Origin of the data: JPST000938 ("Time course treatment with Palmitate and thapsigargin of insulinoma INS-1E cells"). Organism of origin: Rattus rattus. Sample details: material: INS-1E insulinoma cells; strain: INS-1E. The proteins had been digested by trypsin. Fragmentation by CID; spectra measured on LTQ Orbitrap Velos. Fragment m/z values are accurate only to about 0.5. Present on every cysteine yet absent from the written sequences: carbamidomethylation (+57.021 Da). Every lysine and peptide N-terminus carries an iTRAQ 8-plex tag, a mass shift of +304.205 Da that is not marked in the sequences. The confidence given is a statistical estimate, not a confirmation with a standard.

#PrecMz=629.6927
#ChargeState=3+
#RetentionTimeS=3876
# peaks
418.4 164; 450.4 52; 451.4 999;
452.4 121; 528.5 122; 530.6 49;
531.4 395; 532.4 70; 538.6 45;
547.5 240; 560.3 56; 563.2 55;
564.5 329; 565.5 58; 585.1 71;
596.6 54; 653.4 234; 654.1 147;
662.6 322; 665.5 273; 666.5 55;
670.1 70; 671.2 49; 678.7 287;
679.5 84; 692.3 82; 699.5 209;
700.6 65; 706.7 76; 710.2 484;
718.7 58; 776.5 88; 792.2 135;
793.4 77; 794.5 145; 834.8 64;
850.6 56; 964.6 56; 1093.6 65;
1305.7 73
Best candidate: LIFDGNEETLK
Confidence: 99%
Formula: C71[13C]14H139N19[15N]2O26
Error: -2.5 ppm
Share of listed intensity explained: 76%
Bonds covered: 9 of 10
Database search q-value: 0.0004
From protein: Carnitine O-palmitoyltransferase 2, mitochondrial (Cpt2, P18886)
Position in protein: 306-316
Precursor neutral mass: 1886.056 Da
Order not fixed by the main ion series: F3-D4
Peak annotations: 451.4 = y1 | 710.2 = b10-H2O++ | 531.4 = b2 | 564.5 = y2 | 662.6 = b9++ | 678.7 = b3 or y9++ | 665.5 = y3 | 547.5 = b7++ or y2-NH3 | 653.4 = b9-H2O++ | 418.4 = b1 | 794.5 = y4 | 452.4 = y1 iso1 | 776.5 = y4-H2O | 793.4 = b4 | 1305.7 = b9-H2O | 670.1 = y9-H2O++ | 532.4 = b2 iso1 | 1093.6 = b7 | 565.5 = y2 iso1 | 964.6 = b6 | 850.6 = b5 | 666.5 = y3 iso1